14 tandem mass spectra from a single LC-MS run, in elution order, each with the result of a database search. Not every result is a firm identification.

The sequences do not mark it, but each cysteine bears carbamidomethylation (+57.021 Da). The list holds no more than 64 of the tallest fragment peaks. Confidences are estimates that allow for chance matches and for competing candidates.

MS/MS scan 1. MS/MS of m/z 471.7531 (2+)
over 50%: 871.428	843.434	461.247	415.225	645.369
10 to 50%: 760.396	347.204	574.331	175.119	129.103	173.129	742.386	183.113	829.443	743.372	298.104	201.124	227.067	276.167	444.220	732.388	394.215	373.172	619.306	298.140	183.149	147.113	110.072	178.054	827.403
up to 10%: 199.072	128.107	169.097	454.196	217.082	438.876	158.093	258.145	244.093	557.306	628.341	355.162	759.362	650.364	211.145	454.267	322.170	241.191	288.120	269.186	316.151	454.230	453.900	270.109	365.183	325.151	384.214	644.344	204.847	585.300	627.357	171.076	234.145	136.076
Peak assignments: y(1) at 175.119, y(2) at 276.167, y(3) at 347.204, y(4) at 461.247, y(5) at 574.331, y(6) at 645.369, y(7) at 760.396, y(8) at 843.434, b(2) at 183.113, b(3) at 298.140, y(1)-NH3 at 158.093, y(4)-NH3 at 444.220, y(5)-NH3 at 557.306, y(6)-H2O at 627.357, y(6)-NH3 at 628.341, y(7)-H2O at 742.386, y(7)-NH3 at 743.372, int(T(-18.01)D-CO) at 171.076, int(T(-18.01)D) at 199.072, int(T(-18.01)DA) at 270.109
Best candidate: VT(-18.01)DALNATR
Probability correct: 0.70
Could also be: VTD(-18.01)ALNATR (0.20)
These differ only in where the modification sits.

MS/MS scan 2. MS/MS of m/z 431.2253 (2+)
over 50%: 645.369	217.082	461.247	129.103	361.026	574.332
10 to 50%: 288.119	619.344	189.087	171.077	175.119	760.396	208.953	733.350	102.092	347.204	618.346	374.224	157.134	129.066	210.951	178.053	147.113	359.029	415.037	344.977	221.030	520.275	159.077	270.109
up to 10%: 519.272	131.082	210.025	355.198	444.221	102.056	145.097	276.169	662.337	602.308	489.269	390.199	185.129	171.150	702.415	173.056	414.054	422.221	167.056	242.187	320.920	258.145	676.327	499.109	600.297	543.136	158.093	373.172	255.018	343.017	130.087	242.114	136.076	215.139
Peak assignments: y(1) at 175.119, y(2) at 276.169, y(3) at 347.204, y(4) at 461.247, y(5) at 574.332, y(6) at 645.369, y(7) at 760.396, b(2) at 217.082, b(3) at 288.119, y(1)-NH3 at 158.093, y(4)-NH3 at 444.221, b(3)-H2O at 270.109, a(2) at 189.087, prec-H2O++ at 422.221, int(AL-CO) at 157.134, int(AL) at 185.129
Best candidate: TDALNATR
Probability correct: 0.99
PTMs: none | Explained intensity: 47%

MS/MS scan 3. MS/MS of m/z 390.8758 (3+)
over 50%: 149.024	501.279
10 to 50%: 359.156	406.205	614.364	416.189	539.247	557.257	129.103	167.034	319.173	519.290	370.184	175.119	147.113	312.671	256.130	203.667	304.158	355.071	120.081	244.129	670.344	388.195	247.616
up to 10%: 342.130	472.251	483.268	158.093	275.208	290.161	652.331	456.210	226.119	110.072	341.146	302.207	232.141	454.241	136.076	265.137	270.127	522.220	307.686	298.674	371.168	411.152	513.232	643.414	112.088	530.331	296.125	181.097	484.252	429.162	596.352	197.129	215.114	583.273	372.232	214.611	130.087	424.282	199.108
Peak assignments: y(1) at 175.119, y(2) at 232.141, y(3) at 319.173, y(4) at 388.195, y(5) at 501.279, y(6) at 614.364, y(6)++ at 307.686, b(2) at 244.129, b(3) at 359.156, b(4) at 456.210, b(5) at 557.257, b(6) at 670.344, y(1)-NH3 at 158.093, y(2)-NH3 at 215.114, y(4)-H2O at 370.184, y(4)-NH3 at 371.168, y(5)-H2O at 483.268, y(5)-NH3 at 484.252, y(6)-H2O at 596.352, b(2)-H2O at 226.119, b(3)-H2O at 341.146, b(3)-NH3 at 342.130, b(5)-H2O at 539.247, b(5)-H2O++ at 270.127, b(6)-H2O at 652.331, int(PT-H2O) at 181.097, int(PT) at 199.108, int(DDPT) at 429.162, immonium R-NH3 at 112.088
Best candidate: KDDPTLLS(-18.01)SGR
Probability correct: 0.80

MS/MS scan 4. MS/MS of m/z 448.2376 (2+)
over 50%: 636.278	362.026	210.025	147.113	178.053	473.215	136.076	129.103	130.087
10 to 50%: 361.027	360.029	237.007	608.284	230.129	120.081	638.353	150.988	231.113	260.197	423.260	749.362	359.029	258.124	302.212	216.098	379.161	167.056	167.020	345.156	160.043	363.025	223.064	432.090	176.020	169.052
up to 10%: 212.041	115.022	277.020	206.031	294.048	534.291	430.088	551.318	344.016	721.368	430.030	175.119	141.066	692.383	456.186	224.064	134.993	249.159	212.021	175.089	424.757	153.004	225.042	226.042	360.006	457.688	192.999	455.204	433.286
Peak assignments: y(1) at 147.113, y(2) at 260.197, y(3) at 423.260, y(4) at 551.318, b(3) at 345.156, b(4) at 473.215, b(5) at 636.278, b(6) at 749.362, y(1)-H2O at 129.103, y(1)-NH3 at 130.087, y(4)-NH3 at 534.291, b(2)-H2O at 258.124, b(4)-H2O at 455.204, b(4)-NH3 at 456.186, a(5) at 608.284, a(6) at 721.368, immonium F at 120.081, immonium Y at 136.076
Best candidate: QFS(-18.01)QYIK
Probability correct: 0.25

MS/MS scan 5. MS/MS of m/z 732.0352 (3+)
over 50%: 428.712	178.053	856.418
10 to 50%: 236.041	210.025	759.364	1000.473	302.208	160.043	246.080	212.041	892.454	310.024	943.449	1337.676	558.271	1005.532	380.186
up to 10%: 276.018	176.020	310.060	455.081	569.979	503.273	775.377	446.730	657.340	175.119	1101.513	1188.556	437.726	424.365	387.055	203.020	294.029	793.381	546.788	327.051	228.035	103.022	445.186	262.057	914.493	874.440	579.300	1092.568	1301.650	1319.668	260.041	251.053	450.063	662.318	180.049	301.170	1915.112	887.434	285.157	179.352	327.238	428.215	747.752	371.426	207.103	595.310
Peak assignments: y(1) at 175.119, y(6) at 662.318, y(7) at 759.364, y(7)++ at 380.186, y(8) at 856.418, y(8)++ at 428.712, y(9) at 943.449, y(10) at 1000.473, y(11) at 1101.513, y(12) at 1188.556, b(8) at 793.381, b(9) at 892.454, b(9)++ at 446.730, b(10) at 1005.532, b(10)++ at 503.273, b(11) at 1092.568, b(11)++ at 546.788, b(14) at 1337.676, b(8)-H2O at 775.377, b(9)-H2O++ at 437.726, b(14)-H2O at 1319.668
Best candidate: TPSHPTATVLSTGSPPSESPSR picked at isotope +1
Probability correct: 0.99
PTMs: none | Explained intensity: 43%

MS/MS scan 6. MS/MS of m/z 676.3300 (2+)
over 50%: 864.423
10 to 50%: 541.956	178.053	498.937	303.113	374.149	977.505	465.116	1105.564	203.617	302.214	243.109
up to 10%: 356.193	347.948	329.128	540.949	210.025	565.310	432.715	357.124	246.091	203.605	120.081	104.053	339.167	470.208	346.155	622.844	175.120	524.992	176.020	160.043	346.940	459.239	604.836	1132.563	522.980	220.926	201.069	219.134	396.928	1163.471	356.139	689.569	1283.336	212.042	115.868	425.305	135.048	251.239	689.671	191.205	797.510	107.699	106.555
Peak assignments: y(1) at 175.120, y(5) at 565.310, y(8) at 864.423, y(8)++ at 432.715, y(9) at 977.505, y(11) at 1105.564, b(2) at 246.091, b(3) at 303.113, b(4) at 374.149, b(4)-H2O at 356.139, b(4)-NH3 at 357.124, b(5)-NH3 at 470.208, a(4) at 346.155, int(NGA) at 243.109, int(NGAL) at 356.193, immonium M at 104.053
Best candidate: MNGALPSDAVGYR picked at isotope +1
Probability correct: 0.99
PTMs: none | Explained intensity: 46%

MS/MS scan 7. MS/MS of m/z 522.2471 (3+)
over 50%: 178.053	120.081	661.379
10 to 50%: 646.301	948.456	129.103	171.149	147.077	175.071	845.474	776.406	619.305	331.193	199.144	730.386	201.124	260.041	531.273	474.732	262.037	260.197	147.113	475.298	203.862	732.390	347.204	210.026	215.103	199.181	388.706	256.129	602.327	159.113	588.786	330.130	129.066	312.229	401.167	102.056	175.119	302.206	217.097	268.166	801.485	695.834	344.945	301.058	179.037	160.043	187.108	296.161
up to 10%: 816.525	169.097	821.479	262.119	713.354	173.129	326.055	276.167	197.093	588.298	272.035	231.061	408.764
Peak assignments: y(1) at 175.119, y(2) at 276.167, y(3) at 347.204, y(4) at 475.298, y(5) at 661.379, y(5)++ at 331.193, y(6) at 776.406, y(6)++ at 388.706, y(8) at 948.456, y(8)++ at 474.732, y(9)++ at 531.273, y(10)++ at 588.786, y(11)++ at 646.301, y(12)++ at 695.834, b(2) at 175.071, b(3)-H2O at 256.129, a(2) at 147.077, int(VN(+0.98)D) at 330.130, int(N(+0.98)DIG) at 401.167
Best candidate: SSVN(+0.98)DIGDDWKATR
Probability correct: 0.99
PTMs: deamidation on N4 | Explained intensity: 34%

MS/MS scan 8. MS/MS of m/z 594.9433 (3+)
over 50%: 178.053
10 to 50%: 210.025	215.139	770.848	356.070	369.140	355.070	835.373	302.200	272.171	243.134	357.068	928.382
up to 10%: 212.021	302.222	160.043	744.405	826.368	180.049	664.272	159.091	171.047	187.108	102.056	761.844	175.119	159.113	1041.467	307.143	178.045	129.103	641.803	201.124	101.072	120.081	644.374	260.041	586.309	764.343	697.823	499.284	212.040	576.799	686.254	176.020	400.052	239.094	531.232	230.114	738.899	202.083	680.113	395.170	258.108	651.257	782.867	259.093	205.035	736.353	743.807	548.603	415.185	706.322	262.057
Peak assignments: y(2) at 307.143, y(5) at 664.272, y(7) at 928.382, y(8) at 1041.467, y(10)++ at 641.803, y(11)++ at 706.322, y(12)++ at 770.848, y(13)++ at 835.373, b(2) at 243.134, y(1)-H2O at 129.103, y(4)-H2O at 531.232, y(11)-NH3++ at 697.823, y(12)-H2O++ at 761.844, y(13)-H2O++ at 826.368, a(2) at 215.139, immonium Q at 101.072, immonium E at 102.056
Best candidate: LEEEQIILEDQNCK + a sodium ion in place of a proton (+21.982 Da) (site open)
Probability correct: 0.90

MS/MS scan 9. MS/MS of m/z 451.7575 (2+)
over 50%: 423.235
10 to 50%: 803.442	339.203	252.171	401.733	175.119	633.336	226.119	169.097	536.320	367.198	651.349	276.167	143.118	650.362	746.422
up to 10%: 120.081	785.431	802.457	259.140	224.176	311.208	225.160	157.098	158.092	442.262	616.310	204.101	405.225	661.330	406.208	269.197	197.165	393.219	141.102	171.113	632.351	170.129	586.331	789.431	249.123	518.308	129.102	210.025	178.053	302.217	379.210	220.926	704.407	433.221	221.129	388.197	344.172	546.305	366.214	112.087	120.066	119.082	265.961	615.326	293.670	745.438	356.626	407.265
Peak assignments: y(1) at 175.119, y(2) at 276.167, y(3) at 423.235, y(4) at 536.320, y(5) at 633.336, y(6) at 746.422, y(7) at 803.442, b(2) at 157.098, b(4) at 367.198, y(1)-NH3 at 158.092, y(2)-NH3 at 259.140, y(3)-H2O at 405.225, y(3)-NH3 at 406.208, y(4)-H2O at 518.308, y(5)-H2O at 615.326, y(5)-NH3 at 616.310, y(7)-H2O at 785.431, y(7)-H2O++ at 393.219, b(3)-H2O at 252.171, a(2) at 129.102, a(4) at 339.203, int(GI-CO) at 143.118, int(GI) at 171.113, int(FT-CO) at 221.129, int(FT) at 249.123, immonium R-NH3 at 112.087, immonium F at 120.081
Best candidate: VGIN(-17.03)IFTR
Probability correct: 0.75

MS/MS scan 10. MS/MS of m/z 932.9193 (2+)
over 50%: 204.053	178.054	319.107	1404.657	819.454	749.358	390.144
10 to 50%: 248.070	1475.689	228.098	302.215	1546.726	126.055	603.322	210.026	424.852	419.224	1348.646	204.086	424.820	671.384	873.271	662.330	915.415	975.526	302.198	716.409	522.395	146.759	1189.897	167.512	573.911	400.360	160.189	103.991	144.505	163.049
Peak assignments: y(4) at 419.224, y(6) at 662.330, y(7) at 749.358, y(9) at 975.526, y(13) at 1404.657, y(14) at 1475.689, y(15) at 1546.726, b(2) at 248.070, b(3) at 319.107, b(4) at 390.144
Best candidate: SCAAAGT(-18.01)ECLISGWGNTK
Probability correct: 0.20
Could also be: SCAAAGTE(-18.01)CLISGWGNTK (0.20)
These differ only in where the modification sits.

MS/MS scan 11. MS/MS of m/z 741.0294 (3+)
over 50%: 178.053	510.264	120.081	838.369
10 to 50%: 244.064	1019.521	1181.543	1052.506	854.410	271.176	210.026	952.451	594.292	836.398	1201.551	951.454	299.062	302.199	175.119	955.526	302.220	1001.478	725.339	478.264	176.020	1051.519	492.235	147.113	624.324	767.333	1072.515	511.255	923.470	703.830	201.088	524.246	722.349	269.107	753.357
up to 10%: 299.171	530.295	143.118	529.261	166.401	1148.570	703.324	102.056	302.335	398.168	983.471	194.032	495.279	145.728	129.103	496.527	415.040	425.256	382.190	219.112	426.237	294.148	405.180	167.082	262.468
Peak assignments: y(1) at 147.113, y(2) at 294.148, y(5) at 594.292, y(6) at 722.349, y(9) at 1019.521, y(9)++ at 510.264, y(10) at 1148.570, b(2) at 269.107, b(3) at 382.190, b(4) at 495.279, b(5) at 624.324, b(6) at 753.357, b(7) at 854.410, b(8) at 1001.478, b(9) at 1072.515, b(10) at 1201.551, y(1)-H2O at 129.103, y(3)-NH3 at 405.180, y(5)-CH4SO at 530.295, y(9)-CH4SO at 955.526, y(9)-CH4SO++ at 478.264, b(7)-H2O at 836.398, b(8)-H2O at 983.471, b(8)-H2O++ at 492.235, int(PSLQ) at 426.237, immonium E at 102.056, immonium F at 120.081
Best candidate: MHILEETFAEPSLQATQM(+15.99)K picked at isotope +1
Probability correct: 0.99
PTMs: oxidation on M18 | Explained intensity: 42%

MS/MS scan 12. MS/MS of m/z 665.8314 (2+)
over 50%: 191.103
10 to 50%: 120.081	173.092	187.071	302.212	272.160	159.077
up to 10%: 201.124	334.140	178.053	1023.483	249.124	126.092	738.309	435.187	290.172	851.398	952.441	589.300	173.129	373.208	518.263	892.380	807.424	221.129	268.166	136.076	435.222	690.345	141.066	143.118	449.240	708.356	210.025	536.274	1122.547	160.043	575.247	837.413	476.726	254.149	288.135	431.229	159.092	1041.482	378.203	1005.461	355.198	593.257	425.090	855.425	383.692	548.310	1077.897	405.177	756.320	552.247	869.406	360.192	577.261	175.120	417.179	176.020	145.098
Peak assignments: y(2) at 191.103, y(3) at 290.172, b(2) at 187.071, b(3) at 334.140, b(4) at 435.187, b(6) at 593.257, b(7) at 756.320, b(8) at 869.406, b(10) at 1041.482, y(2)-H2O at 173.092, y(3)-H2O at 272.160, b(4)-H2O at 417.179, b(6)-H2O at 575.247, b(7)-H2O at 738.309, b(8)-H2O at 851.398, b(9)-H2O at 952.441, b(10)-H2O at 1023.483, b(11)-H2O at 1122.547, a(2) at 159.077, int(VT-CO) at 173.129, int(VT) at 201.124, int(FT-CO) at 221.129, int(FT) at 249.124, int(TYI-H2O) at 360.192, int(TAVT) at 373.208, int(TYI) at 378.203, int(GTYI) at 435.222, int(YITA) at 449.240, immonium F at 120.081, immonium Y at 136.076
Best candidate: GEFTGTYITAVTA
Probability correct: 0.99
PTMs: none | Explained intensity: 72%

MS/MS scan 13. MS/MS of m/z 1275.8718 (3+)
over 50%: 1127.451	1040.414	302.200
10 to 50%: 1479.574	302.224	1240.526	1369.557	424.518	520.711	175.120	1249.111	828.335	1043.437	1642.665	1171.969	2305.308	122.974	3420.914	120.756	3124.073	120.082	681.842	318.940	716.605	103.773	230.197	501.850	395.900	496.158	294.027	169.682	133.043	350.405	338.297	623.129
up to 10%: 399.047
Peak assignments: y(1) at 175.120, y(6) at 828.335, y(8) at 1040.414, y(8)++ at 520.711, y(9) at 1127.451, y(10) at 1240.526, y(11) at 1369.557, y(13) at 1642.665, b(9) at 1043.437, b(12) at 1479.574, immonium F at 120.082, immonium C(cam) at 133.043
Best candidate: TSDSFDKFDFCEPSFVTGNCLEISPDCSQYDR picked at isotope +2
Probability correct: 0.80
Could also be: TSDSFDKFDFCEPSFVTGN(+0.98)CLEISPDCSQYDR picked at isotope +1 (0.10)
The extra dalton could be deamidation or an isotope peak.

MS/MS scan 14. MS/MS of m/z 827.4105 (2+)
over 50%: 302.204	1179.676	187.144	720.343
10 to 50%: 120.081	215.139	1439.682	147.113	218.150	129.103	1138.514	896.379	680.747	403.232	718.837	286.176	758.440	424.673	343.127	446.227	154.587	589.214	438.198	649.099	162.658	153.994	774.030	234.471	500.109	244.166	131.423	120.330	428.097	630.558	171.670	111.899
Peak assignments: y(1) at 147.113, y(2) at 218.150, y(4) at 403.232, y(7) at 758.440, y(13) at 1439.682, y(13)++ at 720.343, b(2) at 215.139, b(3) at 286.176, b(8) at 896.379, b(10) at 1138.514, y(1)-H2O at 129.103, a(2) at 187.144
Best candidate: TIAECLADELINAAK and a sodium ion in place of a proton (+21.982 Da), position not fixed by the fragments
Probability correct: 0.90

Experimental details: The sample comes from Homo sapiens. Recorded for this sample: strain: NB4; material: cells; genotype: BirA* ligase only (control); extract: neutravidin pulldown of biotinylated proteins; method: BioID, label-free DDA, Q Exactive HF-X. The digestion used trypsin. The fragments were produced by HCD.